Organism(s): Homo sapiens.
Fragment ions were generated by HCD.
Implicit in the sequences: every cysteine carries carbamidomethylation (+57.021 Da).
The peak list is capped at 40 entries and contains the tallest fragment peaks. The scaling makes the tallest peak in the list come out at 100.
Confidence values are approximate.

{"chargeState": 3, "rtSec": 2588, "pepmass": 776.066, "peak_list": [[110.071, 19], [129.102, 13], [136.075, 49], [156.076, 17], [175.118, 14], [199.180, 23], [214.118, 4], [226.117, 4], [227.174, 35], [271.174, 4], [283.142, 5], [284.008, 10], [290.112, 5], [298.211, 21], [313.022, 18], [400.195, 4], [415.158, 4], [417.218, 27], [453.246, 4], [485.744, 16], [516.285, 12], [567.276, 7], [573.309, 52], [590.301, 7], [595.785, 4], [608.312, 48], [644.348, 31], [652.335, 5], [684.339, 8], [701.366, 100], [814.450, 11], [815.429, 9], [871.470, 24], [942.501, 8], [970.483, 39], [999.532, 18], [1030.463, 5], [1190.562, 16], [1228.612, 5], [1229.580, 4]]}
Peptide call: LLAPGGNSM(ox)ASGVGVGAGLGAGVNQR
Confidence: confident, 99%
Also possible: none close
Chemical formula: C96H164N32O33S; Calculated mass: 2325.1859 Da; Intensity explained: 56%; Protein match: Transcription factor SOX-2 (SOX2, P48431); Location: 131-156; Neutral mass: 2325.176 Da
Fragment matches:
- y1, 175.118
- a2, 199.180
- VN internal, 214.118
- APG internal, 226.117
- b2, 227.174
- b3, 298.211
- y3-NH3, 400.195
- y3, 417.218
- y4, 516.285
- y5, 573.309
- y6, 644.348
- y7-NH3, 684.339
- y7, 701.366
- y8, 814.450
- y9, 871.470
- y10, 942.501
- y11, 999.532